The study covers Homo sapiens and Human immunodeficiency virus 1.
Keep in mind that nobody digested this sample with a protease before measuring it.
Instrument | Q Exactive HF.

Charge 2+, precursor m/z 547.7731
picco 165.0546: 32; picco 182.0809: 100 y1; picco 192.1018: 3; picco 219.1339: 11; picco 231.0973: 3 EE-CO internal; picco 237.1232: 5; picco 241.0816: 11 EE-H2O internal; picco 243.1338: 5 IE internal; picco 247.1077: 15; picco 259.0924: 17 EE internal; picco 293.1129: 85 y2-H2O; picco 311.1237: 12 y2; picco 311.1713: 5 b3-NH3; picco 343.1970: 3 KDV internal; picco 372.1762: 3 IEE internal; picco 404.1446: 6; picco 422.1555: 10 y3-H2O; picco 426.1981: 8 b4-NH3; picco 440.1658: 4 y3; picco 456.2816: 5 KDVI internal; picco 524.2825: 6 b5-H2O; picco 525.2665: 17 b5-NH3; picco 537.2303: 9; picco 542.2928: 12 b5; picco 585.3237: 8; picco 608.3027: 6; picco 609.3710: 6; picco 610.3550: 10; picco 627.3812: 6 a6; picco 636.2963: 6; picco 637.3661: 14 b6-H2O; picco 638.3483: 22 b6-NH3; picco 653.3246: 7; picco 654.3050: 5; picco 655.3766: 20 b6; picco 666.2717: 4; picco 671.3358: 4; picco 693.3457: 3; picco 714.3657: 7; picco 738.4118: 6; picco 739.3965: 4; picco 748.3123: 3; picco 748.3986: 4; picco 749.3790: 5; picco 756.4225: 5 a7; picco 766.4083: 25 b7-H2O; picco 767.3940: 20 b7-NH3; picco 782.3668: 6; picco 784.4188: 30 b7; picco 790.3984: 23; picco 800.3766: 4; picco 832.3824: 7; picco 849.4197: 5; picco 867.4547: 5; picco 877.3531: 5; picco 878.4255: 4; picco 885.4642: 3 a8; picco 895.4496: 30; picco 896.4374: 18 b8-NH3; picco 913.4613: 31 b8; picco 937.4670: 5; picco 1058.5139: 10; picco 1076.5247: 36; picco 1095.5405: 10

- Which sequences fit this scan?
  * QAKDVIEEY, firm, 99%

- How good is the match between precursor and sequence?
  From the calculated m/z, 547.7719, an error of +2.3 ppm follows.

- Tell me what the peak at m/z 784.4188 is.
  Ion: b7. m/z: 784.4188. Corresponds to the first 7 residues (QAKDVIE), charge 1+.

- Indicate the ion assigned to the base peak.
  m/z 182.0809, ion y1, the last residue (Y), charge 1+.

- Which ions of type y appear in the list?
  y1, y2 and y3.